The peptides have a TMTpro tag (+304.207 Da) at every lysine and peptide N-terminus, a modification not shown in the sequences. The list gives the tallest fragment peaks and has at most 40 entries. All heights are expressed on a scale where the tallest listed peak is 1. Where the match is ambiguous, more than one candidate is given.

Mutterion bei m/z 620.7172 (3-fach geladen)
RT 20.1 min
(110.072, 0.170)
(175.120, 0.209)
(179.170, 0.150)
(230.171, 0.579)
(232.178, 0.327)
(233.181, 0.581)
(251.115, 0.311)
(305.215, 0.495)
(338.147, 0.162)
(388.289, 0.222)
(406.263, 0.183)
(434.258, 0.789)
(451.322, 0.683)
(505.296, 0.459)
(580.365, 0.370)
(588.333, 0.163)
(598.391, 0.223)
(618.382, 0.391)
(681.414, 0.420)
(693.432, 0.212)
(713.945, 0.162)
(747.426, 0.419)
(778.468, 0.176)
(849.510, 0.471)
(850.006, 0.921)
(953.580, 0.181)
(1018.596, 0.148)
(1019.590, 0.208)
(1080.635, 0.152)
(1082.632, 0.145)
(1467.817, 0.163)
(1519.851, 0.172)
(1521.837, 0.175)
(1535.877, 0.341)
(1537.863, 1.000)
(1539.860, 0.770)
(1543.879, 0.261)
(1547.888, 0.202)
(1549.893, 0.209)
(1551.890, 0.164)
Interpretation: EALEKTEK (99%)
Molecular formula: C64[13C]21H145N13[15N]6O25
Mass error: +6.0 ppm
Explained intensity: 32%
Bond coverage: 7 of 7
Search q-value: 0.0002
Protein match: Alpha-actinin-4 (Actn4, P57780)
Position in protein: 515-522
Order taken from the database: none
Peaks accounted for:
(110.072, 0.170) ?
(175.120, 0.209) ?
(179.170, 0.150) ?
(230.171, 0.579) ?
(232.178, 0.327) ?
(233.181, 0.581) ?
(251.115, 0.311) ?
(305.215, 0.495) cleaved tag
(338.147, 0.162) ?
(388.289, 0.222) ?
(406.263, 0.183) a1
(434.258, 0.789) b1
(451.322, 0.683) y1
(505.296, 0.459) b2
(580.365, 0.370) y2
(588.333, 0.163) ?
(598.391, 0.223) ?
(618.382, 0.391) b3
(681.414, 0.420) y3
(693.432, 0.212) ?
(713.945, 0.162) y7++
(747.426, 0.419) b4
(778.468, 0.176) ?
(849.510, 0.471) ?
(850.006, 0.921) ?
(953.580, 0.181) ?
(1018.596, 0.148) ?
(1019.590, 0.208) ?
(1080.635, 0.152) ?
(1082.632, 0.145) ?
(1467.817, 0.163) ?
(1519.851, 0.172) ?
(1521.837, 0.175) ?
(1535.877, 0.341) ?
(1537.863, 1.000) ?
(1539.860, 0.770) ?
(1543.879, 0.261) ?
(1547.888, 0.202) ?
(1549.893, 0.209) ?
(1551.890, 0.164) ?

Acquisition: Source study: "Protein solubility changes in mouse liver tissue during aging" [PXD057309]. Taxonomy: Mus musculus. The protease used was trypsin. How were the spectra acquired? On Orbitrap Exploris 480, using HCD.